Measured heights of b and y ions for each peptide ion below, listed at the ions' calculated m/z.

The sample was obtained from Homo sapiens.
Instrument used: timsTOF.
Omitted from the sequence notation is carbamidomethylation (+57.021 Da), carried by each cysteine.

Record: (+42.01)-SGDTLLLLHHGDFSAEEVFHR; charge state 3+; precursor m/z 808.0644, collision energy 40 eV
1430.6448 <0.13> <y12>
1293.5858 <0.36> <y11>
1121.5375 <0.06> <y9>
1118.5609 <0.14> <y19++>
1061.0475 <0.62> <y18++>
974.4690 <0.06> <y8>
953.9816 <0.54> <y16++>
932.9392 <0.36> <b17++>
897.4395 <0.32> <y15++>
887.4370 <0.62> <y7>
840.8975 <0.61> <y14++>
816.3999 <0.33> <y6>
784.3555 <0.46> <y13++>
768.3781 <0.39> <b14++>
724.8621 <0.62> <b13++>
715.8260 <1.00> <y12++>
687.3573 <0.36> <y5>
647.2966 <0.46> <y11++>
558.3147 <1.00> <y4>
459.2463 <0.48> <y3>
312.1779 <0.34> <y2>

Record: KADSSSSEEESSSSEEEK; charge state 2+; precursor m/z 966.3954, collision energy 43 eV
1011.4113 <0.70> <y9>
921.3796 <0.33> <b9>
795.3367 <0.57> <y7>
576.2624 <0.98> <b6>
489.2303 <0.38> <b5>
405.1980 <0.27> <y3>
402.1983 <1.00> <b4>

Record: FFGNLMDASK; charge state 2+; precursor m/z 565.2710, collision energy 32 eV
982.4662 <0.56> <y9>
835.3978 <1.00> <y8>
778.3763 <0.27> <y7>
664.3334 <0.26> <y6>
579.2925 <0.13> <b5>
551.2494 <0.59> <y5>
466.2085 <0.29> <b4>
420.2089 <0.22> <y4>
352.1656 <0.25> <b3>
305.1819 <0.17> <y3>
295.1441 <0.09> <b2>

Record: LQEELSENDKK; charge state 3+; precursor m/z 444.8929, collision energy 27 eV
1091.5215 <0.72> <y9>
962.4789 <0.72> <y8>
833.4363 <0.60> <y7>
720.3522 <0.59> <y6>
700.3512 <0.10> <b6>
633.3203 <0.60> <y5>
504.2776 <0.52> <y4>
500.2351 <0.29> <b4>
417.2218 <0.59> <y7++>
390.2347 <1.00> <y3>
371.1925 <0.21> <b3>
275.2078 <0.76> <y2>
242.1499 <0.47> <b2>

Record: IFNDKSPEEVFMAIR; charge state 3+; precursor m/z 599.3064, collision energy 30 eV
1178.5874 <0.66> <y10>
1091.5554 <0.60> <y9>
1060.4945 <0.77> <b9>
931.4520 <0.73> <b8>
841.9140 <1.00> <y14++>
811.4001 <0.40> <b14++>
736.4174 <0.59> <y6>
637.3490 <0.70> <y5>
490.2806 <0.41> <y4>
375.2027 <0.82> <b3>
359.2401 <0.55> <y3>